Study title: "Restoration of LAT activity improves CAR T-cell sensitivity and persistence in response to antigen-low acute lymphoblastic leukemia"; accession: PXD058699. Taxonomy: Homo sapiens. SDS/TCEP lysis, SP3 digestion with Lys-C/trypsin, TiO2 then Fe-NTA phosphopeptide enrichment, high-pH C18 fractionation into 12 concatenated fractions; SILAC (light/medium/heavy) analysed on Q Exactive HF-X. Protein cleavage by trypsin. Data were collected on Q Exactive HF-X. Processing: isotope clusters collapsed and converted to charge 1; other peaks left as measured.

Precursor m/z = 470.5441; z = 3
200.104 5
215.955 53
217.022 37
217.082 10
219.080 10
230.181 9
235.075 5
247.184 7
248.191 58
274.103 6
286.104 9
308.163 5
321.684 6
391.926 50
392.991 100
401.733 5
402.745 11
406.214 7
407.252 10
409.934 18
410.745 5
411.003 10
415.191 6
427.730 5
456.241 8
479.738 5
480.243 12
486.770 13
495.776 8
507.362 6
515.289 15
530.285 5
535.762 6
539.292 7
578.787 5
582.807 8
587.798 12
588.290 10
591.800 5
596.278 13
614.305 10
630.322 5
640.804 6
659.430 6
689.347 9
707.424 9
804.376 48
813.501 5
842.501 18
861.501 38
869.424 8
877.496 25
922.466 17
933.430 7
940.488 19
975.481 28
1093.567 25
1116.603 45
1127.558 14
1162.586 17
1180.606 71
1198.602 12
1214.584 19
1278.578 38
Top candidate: M[Oxidation]SSEGPPR[Label:13C(6)]MS[Phospho]PK[Label:2H(4)]
ID confidence: high, 99%
Other candidates: none in contention
PTMs: oxidation on M1, a heavy SILAC label on R8, phosphorylation on S10 and a SILAC label on K12
Calculated mass: 1408.6125 Da
Precursor error: -1.5 ppm
Matched intensity: 16%
Bond coverage: 4 of 11
From protein: Ataxin-2 (ATXN2, Q99700)
Residues: 615-626
Protein's organism: Homo sapiens
Precursor neutral mass: 1408.610 Da
Annotated peaks:
248.19: y2
415.19: y3
480.24: y8(2+)
235.08: b2
230.18: y2-H2O
707.42: y6-H3PO4
402.75: y7-H3PO4(2+)
861.50: y8-H3PO4
495.78: y9-H3PO4(2+)
535.76: y9-H2O(2+)
539.29: y10-H3PO4(2+)
582.81: y11-H3PO4(2+)